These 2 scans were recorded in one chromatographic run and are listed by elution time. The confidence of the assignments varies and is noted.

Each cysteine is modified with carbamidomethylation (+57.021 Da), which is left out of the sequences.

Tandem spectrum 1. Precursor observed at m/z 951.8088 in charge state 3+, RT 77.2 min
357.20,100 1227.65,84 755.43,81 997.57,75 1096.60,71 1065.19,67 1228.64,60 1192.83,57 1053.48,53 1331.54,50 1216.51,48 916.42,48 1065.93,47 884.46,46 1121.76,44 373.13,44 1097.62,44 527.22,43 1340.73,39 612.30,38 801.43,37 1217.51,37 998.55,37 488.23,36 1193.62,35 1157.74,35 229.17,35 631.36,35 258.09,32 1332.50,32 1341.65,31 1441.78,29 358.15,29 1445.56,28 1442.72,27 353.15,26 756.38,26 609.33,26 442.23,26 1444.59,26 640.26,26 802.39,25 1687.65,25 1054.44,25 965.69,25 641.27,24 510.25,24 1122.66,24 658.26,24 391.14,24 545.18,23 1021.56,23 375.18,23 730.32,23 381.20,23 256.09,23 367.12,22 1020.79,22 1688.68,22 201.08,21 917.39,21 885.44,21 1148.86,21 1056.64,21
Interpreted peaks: 631.36 is y5; 730.32 is y6 +V; 801.43 is y7 +A; 916.42 is y8 +D; 1216.51 is y10 +YH; 1331.54 is y11 +D; 1444.59 is y12 +L; 1687.65 is y14 +NE; 965.69 is y16^2+ +EL; 1065.19 is y18^2+ +AQ; 1121.76 is y19^2+ +I; 1192.83 is y21^2+ +AA; 229.17 is b2 +VE; 357.20 is b3 +Q; 612.30 is b6 +IAA; 201.08 is a2; 442.23 is a4; 527.22 is y9^2+ or b10^2+; 1053.48 is y9 or b10; 358.15 is b3 isotope; 917.39 is y8 isotope; 1217.51 is y10 isotope; 1332.50 is y11 isotope; 1445.56 is y12 isotope; 1688.68 is y14 isotope
Candidate: VEQIAAIAQELNELDYHDAVNVNDR(+14.02) (possible, 45%) / VEQIAAIAQELNELDYHDAVNVND(+14.02)R (possible, 40%) / something unlisted (unlikely, 15%)
Protein match: Alpha-actinin-2 (ACTN2, P35609) | Taxon: Homo sapiens

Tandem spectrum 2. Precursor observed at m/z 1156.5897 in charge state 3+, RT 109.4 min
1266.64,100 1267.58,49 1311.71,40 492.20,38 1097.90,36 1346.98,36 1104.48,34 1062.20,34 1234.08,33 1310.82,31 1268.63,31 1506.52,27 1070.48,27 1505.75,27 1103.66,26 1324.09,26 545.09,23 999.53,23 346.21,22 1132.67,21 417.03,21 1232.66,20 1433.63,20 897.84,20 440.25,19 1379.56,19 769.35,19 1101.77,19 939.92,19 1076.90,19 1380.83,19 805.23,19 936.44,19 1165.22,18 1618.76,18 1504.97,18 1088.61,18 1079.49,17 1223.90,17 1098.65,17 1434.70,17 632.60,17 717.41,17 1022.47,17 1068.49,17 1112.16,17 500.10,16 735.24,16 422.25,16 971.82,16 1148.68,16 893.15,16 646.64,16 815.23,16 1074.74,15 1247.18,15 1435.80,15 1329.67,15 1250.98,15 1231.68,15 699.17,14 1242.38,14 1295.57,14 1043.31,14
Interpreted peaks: 422.25 is y7^2+; 1103.66 is y9 +PY; 1231.68 is y10 +K; 1433.63 is y12 +SD; 717.41 is y12^2+; 769.35 is y20^3+; 1266.64 is y22^2+ +QV; 1618.76 is y29^2+; 1079.49 is y29^3+; 805.23 is b8; 1062.20 is b10 +EQ; 1311.71 is b24^2+; 1097.90 is b30^3+; 1329.67 is y11-NH3; 500.10 is b5-H2O; 417.03 is b4 or y3; 1434.70 is y12 isotope
Candidate: ETADTDTAEQVIASFRILASDKPYILAEELR picked at isotope +2 (unlikely, 25%) / ETADTDTAEQ(+0.98)VIASFRILASDKPYILAEELR picked at isotope +1 (unlikely, 20%) / something unlisted (possible, 55%)

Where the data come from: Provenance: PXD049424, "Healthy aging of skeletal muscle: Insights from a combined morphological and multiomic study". Source species: Homo sapiens. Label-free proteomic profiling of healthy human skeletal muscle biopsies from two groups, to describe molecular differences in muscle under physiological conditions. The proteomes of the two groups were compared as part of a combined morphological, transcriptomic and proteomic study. Recorded for this sample: material: skeletal muscle biopsy; clinical group: healthy (no neuromuscular disorder); extract: whole tissue protein lysate, tryptic digest. The peptides come from proteins digested with trypsin. Setup: Orbitrap Fusion Lumos, HCD. Fragments were measured at unit resolution, so match them within 0.5 m/z.